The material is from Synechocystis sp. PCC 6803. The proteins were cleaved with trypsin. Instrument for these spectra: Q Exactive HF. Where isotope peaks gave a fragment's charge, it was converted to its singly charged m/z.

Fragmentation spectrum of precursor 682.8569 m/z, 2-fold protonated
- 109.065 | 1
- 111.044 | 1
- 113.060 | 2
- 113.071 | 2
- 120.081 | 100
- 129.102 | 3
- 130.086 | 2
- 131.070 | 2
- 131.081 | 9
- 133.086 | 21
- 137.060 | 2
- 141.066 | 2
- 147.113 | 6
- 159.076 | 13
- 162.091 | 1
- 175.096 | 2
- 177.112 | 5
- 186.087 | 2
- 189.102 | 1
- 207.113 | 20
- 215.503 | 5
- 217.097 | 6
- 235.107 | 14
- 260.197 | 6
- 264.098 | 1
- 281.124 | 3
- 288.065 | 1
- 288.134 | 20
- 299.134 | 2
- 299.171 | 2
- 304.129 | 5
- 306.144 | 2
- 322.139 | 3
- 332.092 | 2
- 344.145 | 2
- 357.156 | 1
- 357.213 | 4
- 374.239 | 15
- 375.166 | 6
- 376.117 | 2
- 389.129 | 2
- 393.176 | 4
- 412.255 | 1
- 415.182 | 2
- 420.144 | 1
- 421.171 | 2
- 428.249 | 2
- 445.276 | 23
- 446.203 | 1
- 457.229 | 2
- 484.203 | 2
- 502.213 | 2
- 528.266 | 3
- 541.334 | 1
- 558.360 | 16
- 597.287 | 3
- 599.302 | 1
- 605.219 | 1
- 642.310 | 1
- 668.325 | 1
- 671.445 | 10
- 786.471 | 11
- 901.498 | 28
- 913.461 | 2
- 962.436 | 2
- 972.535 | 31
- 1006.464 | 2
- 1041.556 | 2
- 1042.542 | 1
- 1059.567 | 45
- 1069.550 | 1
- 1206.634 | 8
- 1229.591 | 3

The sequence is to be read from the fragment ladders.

Precursor: m/z 682.8569; charge: 2+; neutral mass: 1363.699 Da.

The y ions, taken from the C-terminus, build up from water plus a proton (19.018):
y1 147.113: +128.095 = K
y2 260.197: +113.084 = L/I
y3 374.239: +114.042 = N
y4 445.276: +71.037 = A
y5 558.360: +113.084 = L/I
y6 671.445: +113.085 = L/I
y7 786.471: +115.026 = D
y8 901.498: +115.027 = D
y9 972.535: +71.037 = A
y10 1059.567: +87.032 = S
y11 1206.634: +147.067 = F
From the last y ion up to MH+: 158.07 = perhaps A + S, or G + T (order unknown)

b ions: N-terminus first, starting mass one proton (1.007):
b2 159.076: +158.069 = perhaps A + S, or G + T (order unknown)
b3 306.144: +147.068 = F
b4 393.176: +87.032 = S

These steps get as far as [158.069 Da]FSADDLLANLK, leaving the gaps open. Mass does not tell L from I, so L stands for either.

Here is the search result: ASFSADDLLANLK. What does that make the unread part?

AS weighs 158.069, for the gap of 158.069.
Whole peptide: calculated 1363.698 Da, measured 1363.699.

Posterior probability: 99%
Annotation: 120.08 [immonium F]; 129.10 [y1-H2O]; 130.09 [y1-NH3]; 131.08 [a2]; 141.07 [b2-H2O]; 147.11 [y1]; 159.08 [b2]; 186.09 [int AN]; 207.11 [int SF-CO]; 217.10 [int SF-H2O]; 235.11 [int SF]; 260.20 [y2]; 288.13 [b3-H2O]; 299.17 [int LAN]; 304.13 [int SFS-H2O]; 306.14 [b3]; 322.14 [int SFS]; 344.15 [int DDL]; 357.21 [y3-NH3]; 374.24 [y3]; 375.17 [b4-H2O]; 389.13 [int SADD]; 393.18 [b4]; 412.26 [int LLAN]; 415.18 [int ADDL]; 421.17 [int FSAD]; 428.25 [y4-NH3]; 445.28 [y4]; 446.20 [b5-H2O]; 457.23 [int DDLL]; 541.33 [y5-NH3]; 558.36 [y5]; 671.45 [y6]; 786.47 [y7]; 901.50 [y8]; 972.54 [y9]; 1041.56 [y10-H2O]; 1042.54 [y10-NH3]; 1059.57 [y10]; 1206.63 [y11]